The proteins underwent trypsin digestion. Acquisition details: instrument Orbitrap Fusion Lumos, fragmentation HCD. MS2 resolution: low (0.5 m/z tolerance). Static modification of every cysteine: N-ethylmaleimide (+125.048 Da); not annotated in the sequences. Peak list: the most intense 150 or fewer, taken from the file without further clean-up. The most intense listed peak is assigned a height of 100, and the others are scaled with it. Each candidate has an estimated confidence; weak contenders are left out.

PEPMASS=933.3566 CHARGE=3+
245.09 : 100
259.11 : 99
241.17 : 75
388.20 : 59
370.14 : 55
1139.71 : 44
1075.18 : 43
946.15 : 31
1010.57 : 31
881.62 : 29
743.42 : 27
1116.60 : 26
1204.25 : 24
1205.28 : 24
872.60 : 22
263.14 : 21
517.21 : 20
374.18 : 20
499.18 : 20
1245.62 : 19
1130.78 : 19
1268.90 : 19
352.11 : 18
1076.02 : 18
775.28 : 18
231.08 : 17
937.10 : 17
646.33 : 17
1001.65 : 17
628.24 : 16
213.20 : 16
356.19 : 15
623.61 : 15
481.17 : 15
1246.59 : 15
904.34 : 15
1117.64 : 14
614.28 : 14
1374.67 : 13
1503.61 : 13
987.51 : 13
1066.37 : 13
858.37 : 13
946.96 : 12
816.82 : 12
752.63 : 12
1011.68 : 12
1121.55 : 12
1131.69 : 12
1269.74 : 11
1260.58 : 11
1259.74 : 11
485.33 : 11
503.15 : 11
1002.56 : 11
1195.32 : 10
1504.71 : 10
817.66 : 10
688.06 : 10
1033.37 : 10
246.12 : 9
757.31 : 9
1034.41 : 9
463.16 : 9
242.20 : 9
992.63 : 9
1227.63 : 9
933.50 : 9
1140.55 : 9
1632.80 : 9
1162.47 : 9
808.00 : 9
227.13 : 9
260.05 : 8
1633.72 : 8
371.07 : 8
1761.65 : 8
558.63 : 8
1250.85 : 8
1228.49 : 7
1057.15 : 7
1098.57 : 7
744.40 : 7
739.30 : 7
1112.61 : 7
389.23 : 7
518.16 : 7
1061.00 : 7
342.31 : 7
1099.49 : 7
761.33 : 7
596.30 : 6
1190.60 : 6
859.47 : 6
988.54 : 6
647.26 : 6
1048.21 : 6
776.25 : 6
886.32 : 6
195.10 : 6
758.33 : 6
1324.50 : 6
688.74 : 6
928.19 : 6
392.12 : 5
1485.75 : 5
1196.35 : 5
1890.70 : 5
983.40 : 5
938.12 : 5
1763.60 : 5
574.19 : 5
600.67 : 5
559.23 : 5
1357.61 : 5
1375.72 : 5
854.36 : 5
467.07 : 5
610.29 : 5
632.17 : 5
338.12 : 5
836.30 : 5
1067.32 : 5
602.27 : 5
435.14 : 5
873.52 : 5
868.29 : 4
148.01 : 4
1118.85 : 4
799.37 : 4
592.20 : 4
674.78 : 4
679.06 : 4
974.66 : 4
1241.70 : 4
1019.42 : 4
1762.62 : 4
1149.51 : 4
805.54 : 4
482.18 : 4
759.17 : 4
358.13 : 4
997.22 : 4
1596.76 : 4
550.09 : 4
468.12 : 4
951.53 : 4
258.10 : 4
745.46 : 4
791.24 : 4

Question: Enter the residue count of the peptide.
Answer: Its length is 23 residues.

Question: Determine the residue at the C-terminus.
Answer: Lysine [K].

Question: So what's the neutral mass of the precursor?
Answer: Take the m/z, subtract 1.00728, multiply what remains by 3, and you get 2797.048 Da.

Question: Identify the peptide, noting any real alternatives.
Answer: EEEEEEEENRAEEEEASTEEEDK
Confidence: 90%

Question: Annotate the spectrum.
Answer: 259.11 b2 | 241.17 b2-H2O | 388.20 b3 | 370.14 b3-H2O | 1139.71 b19^2 | 1075.18 b18^2 | 946.15 b15^2 | 881.62 b14^2 | 743.42 b12-H2O^2 | 872.60 b14-H2O^2 | 517.21 b4 | 374.18 y3-NH3 | 499.18 b4-H2O | 1268.90 b21^2 | 775.28 b6 | 231.08 a2 | 937.10 b15-H2O^2 | 646.33 b5 | 628.24 b5-H2O | 904.34 b7 | 1374.67 b11 | 1503.61 b12 | 816.82 b13^2 | 752.63 b12^2 | 503.15 y4-NH3 | 1504.71 b12 iso1 | 688.06 b11^2 | 1033.37 b8 | 757.31 b6-H2O | 1632.80 b13 | 808.00 b13-H2O^2 | 371.07 b3-H2O iso1 | 1761.65 b14 | 389.23 b3 iso1 | 518.16 b4 iso1 | 647.26 b5 iso1 | 776.25 b6 iso1 | 886.32 b7-H2O | 758.33 b6-H2O iso1 | 1890.70 b15 | 1375.72 b11 iso1 | 1019.42 y9-H2O | 1762.62 b14 iso1 | 1149.51 y10-NH3

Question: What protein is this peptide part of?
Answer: Protein scribble homolog (SCRIB, Q14160, Homo sapiens), residues 672 to 694.

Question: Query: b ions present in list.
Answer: b2, b3, b4, b5, b6, b7, b8, b11, b12, b13, b14, b15, b18, b19 and b21.

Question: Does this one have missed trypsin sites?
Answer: 1, on the C-terminal side of R10.